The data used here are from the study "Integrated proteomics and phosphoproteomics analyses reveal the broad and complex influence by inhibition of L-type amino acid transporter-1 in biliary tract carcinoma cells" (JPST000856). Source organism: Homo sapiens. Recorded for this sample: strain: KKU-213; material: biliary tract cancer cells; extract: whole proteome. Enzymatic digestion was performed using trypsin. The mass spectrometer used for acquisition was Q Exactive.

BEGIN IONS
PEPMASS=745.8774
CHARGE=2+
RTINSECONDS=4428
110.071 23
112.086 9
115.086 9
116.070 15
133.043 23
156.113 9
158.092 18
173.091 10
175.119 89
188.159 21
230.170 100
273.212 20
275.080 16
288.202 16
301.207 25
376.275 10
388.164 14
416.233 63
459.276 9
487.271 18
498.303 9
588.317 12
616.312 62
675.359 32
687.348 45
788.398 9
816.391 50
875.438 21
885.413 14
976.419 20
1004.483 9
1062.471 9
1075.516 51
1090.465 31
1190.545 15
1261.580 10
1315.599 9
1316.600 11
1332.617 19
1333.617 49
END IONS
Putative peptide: (tmt)-ADAEAEC(cam)NILR
Confidence: near certain
Cleavages seen: 10 of 10; Protein: SAGA-associated factor 29 (SGF29, Q96ES7); Position in protein: 68-78; Organism: Homo sapiens
Peak assignments:
112.086 immonium R-NH3
133.043 immonium C(cam)
158.092 y1-NH3
175.119 y1
230.170 tag ion
273.212 a1
275.080 int(C(cam)N)
288.202 y2
301.207 b1
388.164 int(C(cam)NI)
416.233 b2
459.276 a3
487.271 b3
498.303 y4-NH3
588.317 a4
616.312 b4
675.359 y5
687.348 b5
788.398 a6
816.391 b6
875.438 y7
976.419 b7
1004.483 y8
1062.471 a8
1075.516 y9
1090.465 b8
1190.545 y10